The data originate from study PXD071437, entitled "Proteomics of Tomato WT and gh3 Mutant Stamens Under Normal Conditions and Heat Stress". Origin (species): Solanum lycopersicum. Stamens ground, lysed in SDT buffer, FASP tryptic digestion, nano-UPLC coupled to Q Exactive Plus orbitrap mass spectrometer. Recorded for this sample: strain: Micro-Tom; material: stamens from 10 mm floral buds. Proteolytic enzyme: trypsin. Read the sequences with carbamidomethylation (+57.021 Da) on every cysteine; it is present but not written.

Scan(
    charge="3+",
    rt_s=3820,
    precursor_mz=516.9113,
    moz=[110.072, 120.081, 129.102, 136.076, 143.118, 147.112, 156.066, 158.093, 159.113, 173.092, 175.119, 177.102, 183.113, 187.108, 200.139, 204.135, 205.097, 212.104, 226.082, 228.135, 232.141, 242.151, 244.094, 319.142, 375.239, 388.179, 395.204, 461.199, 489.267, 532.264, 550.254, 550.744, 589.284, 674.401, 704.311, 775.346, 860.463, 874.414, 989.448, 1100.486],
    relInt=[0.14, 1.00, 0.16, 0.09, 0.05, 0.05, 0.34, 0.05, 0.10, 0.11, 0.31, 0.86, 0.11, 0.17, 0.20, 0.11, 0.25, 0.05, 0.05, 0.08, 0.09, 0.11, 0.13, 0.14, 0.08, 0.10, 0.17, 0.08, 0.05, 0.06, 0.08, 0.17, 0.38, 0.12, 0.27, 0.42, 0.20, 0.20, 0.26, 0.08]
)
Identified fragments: y1 +R at 175.119 | y2 +G at 232.141 | y3 +Y at 395.204 | y4 +H at 532.264 | y5 +G at 589.284 | y6 +D at 704.311 | y7 +A at 775.346 | y7(2+) at 388.179 | y8 +V at 874.414 | y9 +D at 989.448 | b2 +GF at 205.097 | b3 +N at 319.142 | y1-17 at 158.093 | y10-17 at 1100.486 | y10-18(2+) at 550.254 | y10-17(2+) at 550.744 | a2 at 177.102 | internal-NL-28 at 200.139 | internal-NL at 228.135 | internal-LQ at 242.151 | internal-QD at 244.094 | imm. H at 110.072 | imm. F at 120.081 | imm. Y at 136.076
Shortlist:
1. GFNLQDVADGHYGR (confidence 0.99)
Modified residues: none; Calculated mass: 1547.7117 Da; Cleavages seen: 11 of 13; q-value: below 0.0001; Protein: Methanethiol oxidase (LOC101249583, A0A3Q7I9V2); Residues: 229-242; Protein's organism: Solanum lycopersicum; Measured neutral mass: 1547.712 Da